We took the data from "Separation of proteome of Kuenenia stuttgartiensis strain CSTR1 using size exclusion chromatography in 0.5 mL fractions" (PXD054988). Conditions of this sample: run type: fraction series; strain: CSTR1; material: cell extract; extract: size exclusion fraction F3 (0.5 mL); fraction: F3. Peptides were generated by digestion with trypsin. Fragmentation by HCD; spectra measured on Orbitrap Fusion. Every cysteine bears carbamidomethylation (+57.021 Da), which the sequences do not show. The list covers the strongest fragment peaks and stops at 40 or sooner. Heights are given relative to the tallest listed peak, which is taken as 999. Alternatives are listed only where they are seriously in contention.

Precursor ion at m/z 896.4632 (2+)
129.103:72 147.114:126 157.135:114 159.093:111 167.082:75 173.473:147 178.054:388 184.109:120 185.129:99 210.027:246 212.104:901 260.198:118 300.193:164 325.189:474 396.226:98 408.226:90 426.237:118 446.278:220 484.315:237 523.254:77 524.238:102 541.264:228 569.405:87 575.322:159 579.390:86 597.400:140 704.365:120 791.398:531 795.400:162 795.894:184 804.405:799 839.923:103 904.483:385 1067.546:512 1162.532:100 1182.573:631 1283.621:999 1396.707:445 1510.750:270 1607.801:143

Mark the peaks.
1283.621 is y10+; 212.104 is internal-PN; 804.405 is y13++; 1182.573 is y9+; 791.398 is y6+; 1067.546 is y8+; 325.189 is internal-PNL; 1396.707 is y11+; 904.483 is y7+; 1510.750 is y12+; 541.264 is internal-PNLTD; 446.278 is y3+; 795.894 is y13-NH3++; 795.400 is y13-H2O++; 575.322 is y4+; 1607.801 is y13+; 147.114 is y1+; 704.365 is y5+; 184.109 is internal-PN-CO; 426.237 is internal-PNLT; 260.198 is y2+; 157.135 is a2+; 159.093 is imm W; 839.923 is y14++; 185.129 is b2+; 396.226 is b4+; 129.103 is y1-H2O+

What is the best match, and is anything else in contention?
1) IAPNLTDYLSEEWLK - high

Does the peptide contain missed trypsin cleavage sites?
None present.

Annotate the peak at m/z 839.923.
The peak at m/z 839.923 is assigned to y14++, which represents the last 14 residues (APNLTDYLSEEWLK), charge 2+.